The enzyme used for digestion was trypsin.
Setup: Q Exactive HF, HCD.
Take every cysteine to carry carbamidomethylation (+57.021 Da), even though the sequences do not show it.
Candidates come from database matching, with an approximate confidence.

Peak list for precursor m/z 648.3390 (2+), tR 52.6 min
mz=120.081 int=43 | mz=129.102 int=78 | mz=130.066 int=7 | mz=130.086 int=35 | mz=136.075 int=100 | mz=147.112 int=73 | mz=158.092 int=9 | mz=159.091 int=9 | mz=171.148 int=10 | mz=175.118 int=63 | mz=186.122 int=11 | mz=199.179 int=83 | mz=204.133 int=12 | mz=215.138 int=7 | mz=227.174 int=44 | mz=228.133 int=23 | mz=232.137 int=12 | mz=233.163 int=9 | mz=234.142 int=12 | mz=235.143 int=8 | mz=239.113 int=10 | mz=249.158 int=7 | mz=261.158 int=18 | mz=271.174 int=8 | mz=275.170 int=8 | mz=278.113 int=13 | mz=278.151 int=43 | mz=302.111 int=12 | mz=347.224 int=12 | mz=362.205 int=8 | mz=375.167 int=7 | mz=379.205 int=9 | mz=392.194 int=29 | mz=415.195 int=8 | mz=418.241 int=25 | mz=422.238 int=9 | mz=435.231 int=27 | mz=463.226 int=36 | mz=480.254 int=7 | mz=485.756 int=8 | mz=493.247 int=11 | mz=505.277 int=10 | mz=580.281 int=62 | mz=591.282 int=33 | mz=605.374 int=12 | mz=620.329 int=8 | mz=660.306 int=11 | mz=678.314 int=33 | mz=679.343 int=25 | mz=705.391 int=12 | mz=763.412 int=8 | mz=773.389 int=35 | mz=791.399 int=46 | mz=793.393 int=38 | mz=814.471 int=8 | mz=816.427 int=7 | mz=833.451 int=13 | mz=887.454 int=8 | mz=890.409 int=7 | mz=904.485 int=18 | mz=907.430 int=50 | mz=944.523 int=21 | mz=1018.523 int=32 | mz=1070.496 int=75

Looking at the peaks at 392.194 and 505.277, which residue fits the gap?
The residue matching the gap of 113.083 is leucine or isoleucine (L/I), residue mass 113.084.

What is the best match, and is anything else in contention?
(-17.03)-QLTHQSIINMK, 99%

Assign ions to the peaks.
y1-H2O at 129.102 | y1-NH3 at 130.086 | y1 at 147.112 | y2 at 278.151 | y3-NH3 at 375.167 | y3 at 392.194 | a4 at 435.231 | b4 at 463.226 | int. LTHQ at 480.254 | y8++ at 485.756 | y4 at 505.277 | b5 at 591.282 | b6-H2O at 660.306 | b6 at 678.314 | y6 at 705.391 | b7-H2O at 773.389 | b7 at 791.399 | y7-NH3 at 816.427 | y7 at 833.451 | b8-NH3 at 887.454 | b8 at 904.485 | b9 at 1018.523
Likely also present: LLYNNVSNFGR, 2+, precursor 648.83. Ions: y1 at 175.118 | b2 at 227.174 | y2 at 232.137 | y3 at 379.205 | y4 at 493.247 | y5 at 580.281 | y6 at 679.343 | y7 at 793.393 | y8 at 907.430 | y9 at 1070.496